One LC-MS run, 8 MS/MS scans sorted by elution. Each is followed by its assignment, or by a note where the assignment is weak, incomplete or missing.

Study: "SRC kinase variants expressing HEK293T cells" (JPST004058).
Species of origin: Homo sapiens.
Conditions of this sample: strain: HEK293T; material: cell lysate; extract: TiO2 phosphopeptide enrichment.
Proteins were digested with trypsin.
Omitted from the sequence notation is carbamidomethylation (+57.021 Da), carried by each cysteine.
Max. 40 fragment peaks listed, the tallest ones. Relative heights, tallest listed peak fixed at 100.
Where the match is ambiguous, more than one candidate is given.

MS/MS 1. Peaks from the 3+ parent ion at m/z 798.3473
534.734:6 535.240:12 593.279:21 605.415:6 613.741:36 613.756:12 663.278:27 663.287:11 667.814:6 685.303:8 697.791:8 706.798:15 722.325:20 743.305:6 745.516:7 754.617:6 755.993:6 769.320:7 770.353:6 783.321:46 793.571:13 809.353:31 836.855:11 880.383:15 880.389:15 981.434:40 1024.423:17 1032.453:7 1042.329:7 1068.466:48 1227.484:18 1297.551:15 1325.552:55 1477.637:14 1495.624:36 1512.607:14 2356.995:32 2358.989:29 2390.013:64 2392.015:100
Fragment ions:
m/z 534.734: y10 2+
m/z 593.279: y5
m/z 613.741: b12 2+
m/z 663.278: b13 2+
m/z 685.303: y13 2+
m/z 697.791: b14-H2O 2+
m/z 706.798: b14 2+
m/z 722.325: y6
m/z 783.321: b7
m/z 809.353: y7
m/z 880.389: y8
m/z 981.434: y9
m/z 1024.423: b10
m/z 1068.466: y10
m/z 1297.551: a13
m/z 1325.552: b13
m/z 1495.624: b15-H2O
ID: RTGGPAY[+79.9663]GPSSDVSTASETESEK
Assignment confidence: 90%

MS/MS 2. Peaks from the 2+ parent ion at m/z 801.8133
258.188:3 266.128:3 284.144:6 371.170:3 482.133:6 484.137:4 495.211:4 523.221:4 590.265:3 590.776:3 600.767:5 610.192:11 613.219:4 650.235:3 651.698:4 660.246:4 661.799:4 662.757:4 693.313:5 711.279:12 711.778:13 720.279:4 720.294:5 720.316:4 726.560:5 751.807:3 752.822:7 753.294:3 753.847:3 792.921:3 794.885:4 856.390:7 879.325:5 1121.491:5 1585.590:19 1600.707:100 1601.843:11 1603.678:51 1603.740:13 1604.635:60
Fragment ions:
m/z 720.279: b7
m/z 752.822: p-H3PO4 2+
ID: DSAPYGEY[+79.9663]GSWYK
Assignment confidence: 25%
Could also be: DSAPYGEYGSWY[+79.9663]K, probability 15%; DSAPYGEYGS[+79.9663]WYK, probability 10%; DSAPY[+79.9663]GEYGSWYK, probability 10%
Same sequence; the site is what is uncertain.

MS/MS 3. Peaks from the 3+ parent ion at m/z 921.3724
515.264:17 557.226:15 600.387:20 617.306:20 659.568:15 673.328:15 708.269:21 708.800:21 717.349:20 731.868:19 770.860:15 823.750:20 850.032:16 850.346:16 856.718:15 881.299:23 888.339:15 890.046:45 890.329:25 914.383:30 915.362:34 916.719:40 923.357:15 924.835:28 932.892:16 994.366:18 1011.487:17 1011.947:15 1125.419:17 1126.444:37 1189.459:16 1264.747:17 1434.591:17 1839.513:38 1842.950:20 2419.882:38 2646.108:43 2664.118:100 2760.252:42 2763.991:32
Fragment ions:
m/z 673.328: y7
m/z 708.269: y14 2+
m/z 708.800: b13-H3PO4 2+
m/z 915.362: p-H2O 3+
m/z 1125.419: y22 2+
m/z 2419.882: b23
ID: RQPMPS[+79.9663]PSEGSLS[+79.9663]SGGMDQGSDAPAR
Assignment confidence: 15%
Could also be: RQPMPS[+79.9663]PSEGS[+79.9663]LSSGGMDQGSDAPAR, probability 10%; RQPMPS[+79.9663]PSEGSLSS[+79.9663]GGMDQGSDAPAR, probability 5%; RQPMPSPS[+79.9663]EGSLS[+79.9663]SGGMDQGSDAPAR, probability 5%
Same sequence; the site is what is uncertain.

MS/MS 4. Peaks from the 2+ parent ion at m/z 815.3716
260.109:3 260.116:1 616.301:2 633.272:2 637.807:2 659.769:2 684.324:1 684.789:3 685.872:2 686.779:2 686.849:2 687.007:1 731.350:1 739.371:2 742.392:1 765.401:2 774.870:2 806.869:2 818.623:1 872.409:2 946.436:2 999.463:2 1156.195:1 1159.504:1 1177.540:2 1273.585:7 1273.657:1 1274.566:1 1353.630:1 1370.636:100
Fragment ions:
m/z 260.109: b2
m/z 731.350: y5
m/z 946.436: y7
m/z 1159.504: y9-NH3
m/z 1273.585: y10
m/z 1370.636: y11
ID: MQPPTESQVTY[+79.9663]LR
Assignment confidence: 85%

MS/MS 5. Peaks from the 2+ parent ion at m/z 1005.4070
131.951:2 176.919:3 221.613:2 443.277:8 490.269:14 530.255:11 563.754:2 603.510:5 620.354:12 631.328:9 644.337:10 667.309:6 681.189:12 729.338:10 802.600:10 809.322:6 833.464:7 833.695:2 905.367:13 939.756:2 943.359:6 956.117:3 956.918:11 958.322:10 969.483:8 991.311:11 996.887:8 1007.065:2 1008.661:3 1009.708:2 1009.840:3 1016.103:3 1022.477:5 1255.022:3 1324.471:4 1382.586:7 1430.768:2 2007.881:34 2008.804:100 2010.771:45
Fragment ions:
m/z 490.269: y4
m/z 530.255: b6
m/z 644.337: y6
m/z 943.359: b9-H3PO4
m/z 969.483: y9
m/z 996.887: p-NH3 2+
m/z 1382.586: y12-H3PO4
ID: SNSGLATY[+79.9663]S[+79.9663]PPMGPVSER
Assignment confidence: 45%
Could also be: SNSGLAT[+79.9663]YS[+79.9663]PPMGPVSER, probability 10%
Same sequence; the site is what is uncertain.

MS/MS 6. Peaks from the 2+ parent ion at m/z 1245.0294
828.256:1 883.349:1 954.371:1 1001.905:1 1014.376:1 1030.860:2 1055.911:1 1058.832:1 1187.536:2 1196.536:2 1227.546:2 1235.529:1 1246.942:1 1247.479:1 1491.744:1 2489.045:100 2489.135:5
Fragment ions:
m/z 1055.911: b20 2+
m/z 2489.045: p
ID: TATCHSSSS[+79.9663]PPIDAASAEPYGFR
Assignment confidence: 15%
Could also be: TATCHSSSSPPIDAAS[+79.9663]AEPYGFR, probability 10%; TATCHSSS[+79.9663]SPPIDAASAEPYGFR, probability 10%; TATCHSSSSPPIDAASAEPY[+79.9663]GFR, probability 5%
Same sequence; the site is what is uncertain.

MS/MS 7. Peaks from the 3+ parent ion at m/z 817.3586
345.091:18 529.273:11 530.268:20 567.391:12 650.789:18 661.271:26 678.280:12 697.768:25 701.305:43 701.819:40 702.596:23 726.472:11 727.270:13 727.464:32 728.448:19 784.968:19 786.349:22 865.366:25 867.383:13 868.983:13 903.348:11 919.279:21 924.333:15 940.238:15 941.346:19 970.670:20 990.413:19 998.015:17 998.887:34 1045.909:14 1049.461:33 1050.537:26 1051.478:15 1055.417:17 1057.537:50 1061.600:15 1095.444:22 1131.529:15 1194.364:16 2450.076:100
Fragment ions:
m/z 529.273: y9 2+
m/z 650.789: y10 2+
m/z 701.305: y11 2+
m/z 941.346: b16 2+
m/z 1045.909: b18-NH3 2+
m/z 1049.461: b10
m/z 1057.537: y9
m/z 1095.444: b19-NH3 2+
m/z 2450.076: p
ID: KLDDSCSGSVTY[+79.9663]SY[+79.9663]SALIVPK
Assignment confidence: 90%

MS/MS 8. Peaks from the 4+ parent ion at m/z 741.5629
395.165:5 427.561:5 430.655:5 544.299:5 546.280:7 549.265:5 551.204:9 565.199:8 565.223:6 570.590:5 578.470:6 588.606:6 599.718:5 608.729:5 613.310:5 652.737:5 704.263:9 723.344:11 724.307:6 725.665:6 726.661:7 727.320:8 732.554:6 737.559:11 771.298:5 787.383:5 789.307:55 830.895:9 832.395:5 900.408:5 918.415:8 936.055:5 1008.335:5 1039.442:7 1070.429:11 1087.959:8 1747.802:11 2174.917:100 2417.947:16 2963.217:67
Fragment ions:
m/z 395.165: b6 2+
m/z 546.280: b5
m/z 565.199: b8 2+
m/z 599.718: b9-H2O 2+
m/z 723.344: y11 2+
m/z 771.298: b6-H2O
m/z 787.383: y12 2+
m/z 789.307: b6
m/z 830.895: y13 2+
m/z 1039.442: y16 2+
m/z 1087.959: y17 2+
m/z 1747.802: y14
m/z 2174.917: y17
m/z 2417.947: y18
m/z 2963.217: p
ID: ASHHIY[+79.9663]PY[+79.9663]SSSQDDEEWLRPVMR
Assignment confidence: 85%